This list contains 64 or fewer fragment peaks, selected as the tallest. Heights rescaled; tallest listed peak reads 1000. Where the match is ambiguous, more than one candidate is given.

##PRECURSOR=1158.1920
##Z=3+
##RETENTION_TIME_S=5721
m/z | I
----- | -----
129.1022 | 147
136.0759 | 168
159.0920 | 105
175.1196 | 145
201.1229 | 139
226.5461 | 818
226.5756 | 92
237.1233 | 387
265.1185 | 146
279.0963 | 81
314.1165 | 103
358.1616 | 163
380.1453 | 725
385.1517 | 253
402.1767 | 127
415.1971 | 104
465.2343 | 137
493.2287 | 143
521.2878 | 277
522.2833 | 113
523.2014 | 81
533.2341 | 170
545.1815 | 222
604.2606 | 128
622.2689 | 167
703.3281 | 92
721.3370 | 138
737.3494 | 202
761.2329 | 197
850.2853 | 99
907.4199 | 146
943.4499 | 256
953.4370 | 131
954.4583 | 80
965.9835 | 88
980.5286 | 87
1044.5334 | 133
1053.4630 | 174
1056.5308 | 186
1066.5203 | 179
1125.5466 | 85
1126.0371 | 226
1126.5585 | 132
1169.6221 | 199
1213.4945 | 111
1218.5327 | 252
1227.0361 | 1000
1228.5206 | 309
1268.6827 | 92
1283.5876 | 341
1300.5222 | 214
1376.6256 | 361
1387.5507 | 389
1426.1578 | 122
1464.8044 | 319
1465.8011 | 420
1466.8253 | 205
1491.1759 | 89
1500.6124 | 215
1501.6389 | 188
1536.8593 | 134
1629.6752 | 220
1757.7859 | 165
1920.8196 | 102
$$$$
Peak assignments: 136.0759 Y immonium; 159.0920 W immonium; 175.1196 y1; 201.1229 int(IS); 237.1233 a2; 265.1185 b2; 279.0963 int(YD); 358.1616 int(DIE); 380.1453 b3; 415.1971 int(EVW); 465.2343 a4; 493.2287 b4; 521.2878 y4; 533.2341 int(PSYNA); 604.2606 b5-H2O; 622.2689 b5; 703.3281 b6-H2O; 721.3370 b6; 737.3494 y6; 907.4199 b7; 1053.4630 y9; 1213.4945 y10; 1218.5327 y21-NH3++; 1227.0361 y21++; 1283.5876 y22++; 1300.5222 y11; 1376.6256 y23++; 1387.5507 y12; 1426.1578 y24++; 1500.6124 y13; 1629.6752 y14; 1757.7859 y15; 1920.8196 y16
Peptide call: TYDIEVWLPSYNAYKEISSC(+57.02)SNDTDFQAR, 99%
Calculated monoisotopic mass: 3471.5565 Da; Error: -0.7 ppm; Intensity explained: 56%; Bonds covered: 18 of 28; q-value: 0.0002; Taxon: Fervidobacterium pennivorans; Neutral mass: 3471.554 Da; Stretches of unproven order: T1-Y2, P9-A13, S21-D23, T24-D25, F26-A28

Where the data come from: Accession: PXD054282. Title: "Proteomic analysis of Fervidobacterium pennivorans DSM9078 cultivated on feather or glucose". Sample: Fervidobacterium pennivorans DSM 9078. Sample details: strain: DSM 9078; genome: CP003260. Peptides were produced with trypsin as the protease. Instrument used: Orbitrap Exploris 480.